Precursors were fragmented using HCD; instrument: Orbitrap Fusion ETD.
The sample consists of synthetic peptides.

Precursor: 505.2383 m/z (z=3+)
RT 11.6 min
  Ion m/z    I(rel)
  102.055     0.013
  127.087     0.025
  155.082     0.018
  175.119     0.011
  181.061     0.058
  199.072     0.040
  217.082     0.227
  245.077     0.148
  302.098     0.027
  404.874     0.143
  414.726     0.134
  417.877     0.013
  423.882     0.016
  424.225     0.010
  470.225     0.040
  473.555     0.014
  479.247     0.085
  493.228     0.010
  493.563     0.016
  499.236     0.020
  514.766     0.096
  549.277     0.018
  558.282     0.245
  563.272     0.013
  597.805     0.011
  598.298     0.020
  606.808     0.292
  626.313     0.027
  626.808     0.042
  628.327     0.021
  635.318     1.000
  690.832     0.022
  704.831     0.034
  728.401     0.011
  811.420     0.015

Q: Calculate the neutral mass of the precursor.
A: A neutral mass of 1512.693 Da follows from (m/z − 1.00728) × 3.

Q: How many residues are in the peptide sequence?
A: 14 amino acid residues.

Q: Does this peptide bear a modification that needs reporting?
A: Modifications to report: none.

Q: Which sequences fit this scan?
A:
1. DEGPSAEGPQRNTR - 99%

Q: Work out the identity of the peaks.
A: immonium E = 102.055; int(GP-28) = 127.087; int(GP) = 155.082; y_1 = 175.119; a_2 = 217.082; b_2 = 245.077; b_3 = 302.098; y_11^3 = 404.874; y_7^2 = 414.726; y_12^3 = 423.882; y_8^2 = 479.247; p-18^3 = 499.236; y_9^2 = 514.766; y_10-18^2 = 549.277; y_10^2 = 558.282; y_11-18^2 = 597.805; y_11-17^2 = 598.298; y_11^2 = 606.808; y_12-18^2 = 626.313; y_12-17^2 = 626.808; y_12^2 = 635.318; y_13-18^2 = 690.832; y_7-17 = 811.420